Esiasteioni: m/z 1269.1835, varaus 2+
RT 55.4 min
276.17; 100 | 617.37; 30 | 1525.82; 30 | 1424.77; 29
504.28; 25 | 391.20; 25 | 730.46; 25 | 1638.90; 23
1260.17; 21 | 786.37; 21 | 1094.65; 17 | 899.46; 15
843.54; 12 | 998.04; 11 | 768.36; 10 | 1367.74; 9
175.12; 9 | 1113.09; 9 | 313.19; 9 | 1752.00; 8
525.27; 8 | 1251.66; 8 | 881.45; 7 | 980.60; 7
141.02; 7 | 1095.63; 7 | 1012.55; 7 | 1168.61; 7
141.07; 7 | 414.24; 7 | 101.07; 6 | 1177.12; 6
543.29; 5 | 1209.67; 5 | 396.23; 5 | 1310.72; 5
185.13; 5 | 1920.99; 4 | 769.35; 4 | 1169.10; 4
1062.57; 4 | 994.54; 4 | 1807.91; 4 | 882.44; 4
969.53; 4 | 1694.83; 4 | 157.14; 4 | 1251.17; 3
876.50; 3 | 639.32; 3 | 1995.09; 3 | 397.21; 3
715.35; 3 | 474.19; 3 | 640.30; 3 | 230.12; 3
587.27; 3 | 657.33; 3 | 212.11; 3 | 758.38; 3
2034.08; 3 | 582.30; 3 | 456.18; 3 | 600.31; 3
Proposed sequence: ALQTEGGEILTGGTDNHLLLLDTR (confident)
Molecular formula: C108H181N31O39
Error: +15.4 ppm
Bonds covered: 22 of 23
Protein match: Serine hydroxymethyltransferase (glyA, A0A1D2KDI9)
Protein's organism: Brochothrix thermosphacta
Order taken from the database: A1-L2
Annotated peaks: 175.12 y1 | 276.17 y2 | 391.20 y3 | 504.28 y4 | 617.37 y5 | 730.46 y6 | 843.54 y7 | 980.60 y8 | 1094.65 y9 | 1209.67 y10 | 1310.72 y11 | 1367.74 y12 | 1424.77 y13 | 1525.82 y14 | 1638.90 y15 | 1752.00 y16 | 876.50 y16^2+ | 969.53 y18^2+ | 1995.09 y19 | 998.04 y19^2+ | 1062.57 y20^2+ | 1113.09 y21^2+ | 1177.12 y22^2+ | 185.13 b2 | 313.19 b3 | 414.24 b4 | 543.29 b5 | 600.31 b6 | 657.33 b7 | 786.37 b8 | 899.46 b9 | 1012.55 b10 | 1694.83 b17 | 1807.91 b18 | 1920.99 b19 | 2034.08 b20 | 1168.61 y22-17^2+ | 396.23 b4-18 | 397.21 b4-17 | 525.27 b5-18 | 582.30 b6-18 | 639.32 b7-18 | 640.30 b7-17 | 768.36 b8-18 | 769.35 b8-17 | 881.45 b9-18 | 882.44 b9-17 | 994.54 b10-18 | 157.14 a2 | 758.38 a8 | 1260.17 precursor-18^2+ | 212.11 int. QT-18 | 230.12 int. QT | 101.07 imm. Q

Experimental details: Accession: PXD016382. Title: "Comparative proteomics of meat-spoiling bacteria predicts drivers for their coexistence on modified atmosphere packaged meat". Experimental condition: material: bacterial cells; medium: meat simulation medium; time: exponential growth phase. Peptides were produced with trypsin as the protease. MS instrument: Q Exactive HF-X | fragmentation: HCD.